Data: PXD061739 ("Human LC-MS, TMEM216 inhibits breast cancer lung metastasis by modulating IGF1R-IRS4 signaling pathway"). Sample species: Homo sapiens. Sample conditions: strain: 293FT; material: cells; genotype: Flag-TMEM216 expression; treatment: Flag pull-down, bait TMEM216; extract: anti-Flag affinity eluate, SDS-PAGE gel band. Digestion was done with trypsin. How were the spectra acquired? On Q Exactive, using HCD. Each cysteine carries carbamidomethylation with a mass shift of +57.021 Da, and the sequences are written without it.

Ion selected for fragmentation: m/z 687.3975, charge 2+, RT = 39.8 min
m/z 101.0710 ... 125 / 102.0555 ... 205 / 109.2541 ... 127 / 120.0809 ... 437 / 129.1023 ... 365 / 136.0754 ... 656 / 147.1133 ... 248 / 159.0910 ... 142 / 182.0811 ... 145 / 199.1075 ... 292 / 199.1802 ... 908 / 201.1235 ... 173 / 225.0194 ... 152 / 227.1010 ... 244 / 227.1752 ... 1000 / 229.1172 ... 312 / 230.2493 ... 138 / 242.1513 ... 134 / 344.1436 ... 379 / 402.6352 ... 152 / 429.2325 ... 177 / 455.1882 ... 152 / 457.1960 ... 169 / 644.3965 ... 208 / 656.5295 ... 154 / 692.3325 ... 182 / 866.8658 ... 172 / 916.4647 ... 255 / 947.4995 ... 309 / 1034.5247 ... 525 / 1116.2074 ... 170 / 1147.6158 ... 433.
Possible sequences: {"ILLSGSETVDVLK": "90%"}
Molecular formula: C61H108N14O21; Bonds covered: 4 of 12; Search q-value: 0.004; Source protein: SUMO-interacting motif-containing protein 1 (SIMC1, Q8NDZ2); Taxon: Homo sapiens
Ions assigned: 227.1752 [b2], 199.1802 [a2], 1034.5247 [y10], 1147.6158 [y11], 129.1023 [y1-H2O], 947.4995 [y9], 147.1133 [y1], 102.0555 [E immonium]